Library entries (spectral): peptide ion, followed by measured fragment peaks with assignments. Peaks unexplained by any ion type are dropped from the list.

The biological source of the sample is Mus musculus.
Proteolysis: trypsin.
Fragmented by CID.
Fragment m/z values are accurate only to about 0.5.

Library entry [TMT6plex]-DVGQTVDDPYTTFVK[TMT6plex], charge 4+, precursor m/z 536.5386
* Peak: 822.11, Intensity: 5 (y(12)++)
* Peak: 757.92, Intensity: 13 (y(11)++)
* Peak: 752.31, Intensity: 24 (b(12)-H2O++)
* Peak: 707.36, Intensity: 16 (y(10)++)
* Peak: 657.85, Intensity: 83 (y(9)++)
* Peak: 622.26, Intensity: 10 (y(3))
* Peak: 476.11, Intensity: 21 (y(2) isotope)
* Peak: 475.20, Intensity: 100 (y(2))
* Peak: 415.35, Intensity: 62 (b(6)++)
* Peak: 377.18, Intensity: 8 (y(1) isotope)
* Peak: 376.26, Intensity: 67 (y(1))
* Peak: 365.73, Intensity: 17 (b(5)++)
Confidence: confident, 99%

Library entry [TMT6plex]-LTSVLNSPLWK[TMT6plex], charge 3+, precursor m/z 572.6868
* Peak: 1155.40, Intensity: 2 (b(9) isotope)
* Peak: 1154.46, Intensity: 3 (b(9))
* Peak: 945.15, Intensity: 4 (b(7) isotope)
* Peak: 944.21, Intensity: 14 (b(7))
* Peak: 858.17, Intensity: 1 (b(6) isotope)
* Peak: 857.24, Intensity: 7 (b(6))
* Peak: 773.23, Intensity: 4 (y(4) isotope)
* Peak: 772.25, Intensity: 15 (y(4))
* Peak: 743.30, Intensity: 4 (b(5))
* Peak: 675.24, Intensity: 3 (y(3))
* Peak: 670.85, Intensity: 46 (b(10)++)
* Peak: 657.30, Intensity: 4 (y(3)-H2O)
* Peak: 630.27, Intensity: 2 (b(4))
* Peak: 566.60, Intensity: 100 (parent-H2O+++)
* Peak: 562.18, Intensity: 24 (y(2))
* Peak: 521.32, Intensity: 9 (b(8)++)
* Peak: 512.16, Intensity: 13 (b(8)-H2O++)
* Peak: 487.24, Intensity: 7 (y(6)++)
* Peak: 472.76, Intensity: 33 (b(7)++)
* Peak: 430.33, Intensity: 12 (y(5)++)
* Peak: 429.23, Intensity: 2 (b(6)++)
* Peak: 386.78, Intensity: 45 (y(4)++)
* Peak: 377.23, Intensity: 6 (y(1) isotope)
* Peak: 376.19, Intensity: 37 (y(1))
Confidence: confident, 99%

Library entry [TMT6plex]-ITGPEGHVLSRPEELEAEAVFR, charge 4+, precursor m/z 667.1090
* Peak: 1174.42, Intensity: 4 (y(10)-H2O)
* Peak: 872.75, Intensity: 40 (y(15)++)
* Peak: 823.45, Intensity: 100 (y(14)++)
* Peak: 785.23, Intensity: 4 (b(6) isotope)
* Peak: 784.27, Intensity: 22 (b(6))
* Peak: 766.88, Intensity: 21 (y(13)++)
* Peak: 728.14, Intensity: 5 (b(5) isotope)
* Peak: 727.19, Intensity: 20 (b(5))
* Peak: 725.32, Intensity: 18 (b(18)+++)
* Peak: 693.16, Intensity: 3 (y(6) isotope)
* Peak: 692.18, Intensity: 8 (y(6))
* Peak: 646.99, Intensity: 34 (y(17)+++)
* Peak: 628.05, Intensity: 20 (y(16)+++)
* Peak: 621.20, Intensity: 9 (y(5))
* Peak: 615.58, Intensity: 10 (b(15)+++)
* Peak: 510.87, Intensity: 27 (b(8)++)
* Peak: 501.25, Intensity: 4 (b(3))
* Peak: 492.17, Intensity: 8 (y(4))
* Peak: 461.31, Intensity: 46 (b(7)++)
Confidence: confident, 99%

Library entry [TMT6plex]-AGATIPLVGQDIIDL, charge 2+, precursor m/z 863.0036
* Peak: 1365.54, Intensity: 3 (b(12))
* Peak: 1082.33, Intensity: 47 (y(10))
* Peak: 952.30, Intensity: 40 (b(8))
* Peak: 853.32, Intensity: 9 (b(7))
* Peak: 773.23, Intensity: 31 (y(7))
* Peak: 740.34, Intensity: 96 (b(6))
* Peak: 643.20, Intensity: 100 (b(5))
* Peak: 530.21, Intensity: 5 (b(4))
* Peak: 360.10, Intensity: 3 (y(3))
Confidence: confident, 98%

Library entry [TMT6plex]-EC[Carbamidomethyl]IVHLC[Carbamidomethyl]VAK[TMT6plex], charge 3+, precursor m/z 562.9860
* Peak: 869.15, Intensity: 6 (b(5) isotope)
* Peak: 868.25, Intensity: 10 (b(5))
* Peak: 731.17, Intensity: 24 (b(4))
* Peak: 707.26, Intensity: 12 (y(4) isotope)
* Peak: 706.21, Intensity: 49 (y(4))
* Peak: 665.05, Intensity: 11 (y(9)++)
* Peak: 632.17, Intensity: 4 (b(3))
* Peak: 621.16, Intensity: 24 (b(8)++)
* Peak: 571.06, Intensity: 16 (b(7)++)
* Peak: 547.21, Intensity: 8 (y(3) isotope)
* Peak: 546.11, Intensity: 37 (y(3))
* Peak: 528.32, Intensity: 14 (y(7)++)
* Peak: 491.44, Intensity: 39 (b(6)++)
* Peak: 479.02, Intensity: 14 (y(6)++)
* Peak: 448.15, Intensity: 9 (y(2) isotope)
* Peak: 447.09, Intensity: 35 (y(2))
* Peak: 443.73, Intensity: 9 (y(9)+++)
* Peak: 434.91, Intensity: 100 (b(5)++)
* Peak: 377.27, Intensity: 5 (y(1) isotope)
* Peak: 376.25, Intensity: 34 (y(1))
Confidence: confident, 99%

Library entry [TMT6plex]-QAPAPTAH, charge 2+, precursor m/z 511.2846
* Peak: 867.57, Intensity: 12 (b(7) isotope)
* Peak: 866.41, Intensity: 100 (b(7))
* Peak: 848.40, Intensity: 5 (b(7)-H2O)
* Peak: 838.38, Intensity: 4 (a(7))
* Peak: 796.26, Intensity: 2 (b(6) isotope)
* Peak: 795.37, Intensity: 18 (b(6))
* Peak: 777.32, Intensity: 4 (b(6)-H2O)
* Peak: 664.23, Intensity: 4 (y(7))
* Peak: 598.33, Intensity: 5 (b(4) isotope)
* Peak: 597.29, Intensity: 53 (b(4))
* Peak: 593.22, Intensity: 8 (y(6))
* Peak: 502.37, Intensity: 79 (parent-H2O++)
* Peak: 496.25, Intensity: 2 (y(5))
* Peak: 429.36, Intensity: 15 (b(2))
* Peak: 426.26, Intensity: 3 (y(4) isotope)
* Peak: 425.17, Intensity: 39 (y(4))
* Peak: 407.23, Intensity: 5 (y(4)-H2O)
* Peak: 358.27, Intensity: 6 (b(1))
* Peak: 227.16, Intensity: 10 (y(2))
* Peak: 156.10, Intensity: 20 (y(1))
Confidence: confident, 99%